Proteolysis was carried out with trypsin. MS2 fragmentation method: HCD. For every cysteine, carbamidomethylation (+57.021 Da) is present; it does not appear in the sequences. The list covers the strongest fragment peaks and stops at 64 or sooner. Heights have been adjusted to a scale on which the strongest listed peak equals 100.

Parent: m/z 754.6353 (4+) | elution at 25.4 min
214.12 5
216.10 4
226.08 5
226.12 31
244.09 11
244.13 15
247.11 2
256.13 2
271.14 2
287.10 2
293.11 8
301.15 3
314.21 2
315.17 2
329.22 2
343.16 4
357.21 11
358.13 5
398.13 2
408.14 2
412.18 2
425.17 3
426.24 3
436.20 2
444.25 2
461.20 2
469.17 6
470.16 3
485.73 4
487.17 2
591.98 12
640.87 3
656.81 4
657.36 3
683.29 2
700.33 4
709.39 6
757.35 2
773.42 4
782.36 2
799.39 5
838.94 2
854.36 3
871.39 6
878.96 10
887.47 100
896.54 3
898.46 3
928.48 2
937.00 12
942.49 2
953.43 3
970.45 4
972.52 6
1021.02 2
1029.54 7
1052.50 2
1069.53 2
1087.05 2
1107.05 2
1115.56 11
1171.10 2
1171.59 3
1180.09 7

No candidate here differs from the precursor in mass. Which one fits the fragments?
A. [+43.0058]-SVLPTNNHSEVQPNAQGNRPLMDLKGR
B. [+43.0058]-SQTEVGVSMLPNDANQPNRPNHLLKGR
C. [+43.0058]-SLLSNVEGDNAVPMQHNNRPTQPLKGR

Option C.

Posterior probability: 99%
Ions assigned:
214.12 internal NV
226.12 b2-H2O
244.13 b2
287.10 internal GDN
301.15 internal SNV
314.21 internal LLS
315.17 internal LSN
329.22 a3
343.16 internal NVE
357.21 b3
358.13 internal GDNA
426.24 b4-H2O
444.25 b4
591.98 y15^3+
640.87 y11^2+
657.36 b6
709.39 y12^2+
773.42 y13^2+
838.94 y14^2+
878.96 y15-NH3^2+
887.47 y15^2+
896.54 y8
928.48 y16-NH3^2+
937.00 y16^2+
972.52 y17^2+
1021.02 y18-NH3^2+
1029.54 y18^2+
1087.05 y19^2+
1107.05 y20-NH3^2+
1115.56 y20^2+
1171.59 y21-NH3^2+
1180.09 y21^2+